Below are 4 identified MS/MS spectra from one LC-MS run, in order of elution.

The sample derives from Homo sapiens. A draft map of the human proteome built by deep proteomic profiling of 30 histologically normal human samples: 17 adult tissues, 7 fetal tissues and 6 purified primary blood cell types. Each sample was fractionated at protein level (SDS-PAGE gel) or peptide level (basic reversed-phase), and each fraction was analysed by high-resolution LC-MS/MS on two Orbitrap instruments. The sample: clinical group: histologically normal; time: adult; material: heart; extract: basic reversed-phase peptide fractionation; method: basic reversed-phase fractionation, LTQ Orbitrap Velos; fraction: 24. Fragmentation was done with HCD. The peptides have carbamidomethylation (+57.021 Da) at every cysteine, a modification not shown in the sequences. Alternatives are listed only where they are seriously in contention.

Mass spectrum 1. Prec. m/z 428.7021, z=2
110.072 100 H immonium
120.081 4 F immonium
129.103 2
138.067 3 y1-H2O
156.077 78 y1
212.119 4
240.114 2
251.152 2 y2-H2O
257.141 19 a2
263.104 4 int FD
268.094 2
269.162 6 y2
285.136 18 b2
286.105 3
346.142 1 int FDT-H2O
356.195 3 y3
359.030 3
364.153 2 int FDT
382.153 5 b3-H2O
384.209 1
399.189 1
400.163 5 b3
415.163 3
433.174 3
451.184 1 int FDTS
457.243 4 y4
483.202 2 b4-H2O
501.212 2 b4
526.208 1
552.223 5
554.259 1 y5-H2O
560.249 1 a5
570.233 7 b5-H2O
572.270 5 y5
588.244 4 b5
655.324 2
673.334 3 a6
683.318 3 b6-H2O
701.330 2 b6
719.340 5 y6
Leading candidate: HFDTSLH, probability 0.99
Mods: none
Chemical formula: C38H53N11O12
Protein's organism: Homo sapiens

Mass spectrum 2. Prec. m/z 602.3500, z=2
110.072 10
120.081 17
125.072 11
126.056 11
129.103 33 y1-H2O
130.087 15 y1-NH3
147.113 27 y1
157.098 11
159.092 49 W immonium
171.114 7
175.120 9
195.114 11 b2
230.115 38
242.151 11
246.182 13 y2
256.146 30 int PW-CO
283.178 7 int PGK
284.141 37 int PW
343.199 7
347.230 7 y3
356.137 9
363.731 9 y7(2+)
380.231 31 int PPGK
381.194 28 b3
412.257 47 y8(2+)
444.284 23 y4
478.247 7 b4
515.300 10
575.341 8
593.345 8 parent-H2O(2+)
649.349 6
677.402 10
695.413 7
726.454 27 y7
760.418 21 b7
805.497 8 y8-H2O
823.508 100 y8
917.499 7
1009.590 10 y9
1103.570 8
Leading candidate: PPWPPGKPTVK, probability 0.99
Mods: none
Chemical formula: C59H90N14O13
Protein's organism: Homo sapiens

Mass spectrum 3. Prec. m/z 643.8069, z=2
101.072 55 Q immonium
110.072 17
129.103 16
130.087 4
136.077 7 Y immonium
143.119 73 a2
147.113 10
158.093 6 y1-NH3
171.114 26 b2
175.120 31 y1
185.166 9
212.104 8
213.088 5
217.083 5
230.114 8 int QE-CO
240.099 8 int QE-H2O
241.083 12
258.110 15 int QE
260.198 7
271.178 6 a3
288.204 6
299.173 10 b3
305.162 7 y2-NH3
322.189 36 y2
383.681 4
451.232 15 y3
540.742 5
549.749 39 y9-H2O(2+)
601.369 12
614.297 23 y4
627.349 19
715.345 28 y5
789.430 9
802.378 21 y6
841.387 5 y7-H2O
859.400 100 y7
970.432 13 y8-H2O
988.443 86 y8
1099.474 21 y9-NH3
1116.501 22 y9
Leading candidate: GLQEGSTYEFR, probability 0.99
Mods: none
Chemical formula: C56H83N15O20
Protein's organism: Homo sapiens

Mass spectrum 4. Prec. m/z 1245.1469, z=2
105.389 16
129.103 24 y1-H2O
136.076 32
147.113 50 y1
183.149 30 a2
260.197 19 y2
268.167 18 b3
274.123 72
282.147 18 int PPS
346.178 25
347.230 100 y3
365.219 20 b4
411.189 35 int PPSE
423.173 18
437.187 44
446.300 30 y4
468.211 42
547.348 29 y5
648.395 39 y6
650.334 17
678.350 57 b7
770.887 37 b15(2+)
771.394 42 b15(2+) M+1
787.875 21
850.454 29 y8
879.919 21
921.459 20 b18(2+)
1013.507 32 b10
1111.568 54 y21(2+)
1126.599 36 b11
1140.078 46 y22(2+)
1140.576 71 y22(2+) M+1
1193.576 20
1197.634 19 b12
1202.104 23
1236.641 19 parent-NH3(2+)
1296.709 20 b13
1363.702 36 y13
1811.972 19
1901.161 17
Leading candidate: PIGPPSEPTHLAVEDVSDTTVSLK, probability 0.99
Mods: none
Chemical formula: C109H177N27O39
Protein's organism: Homo sapiens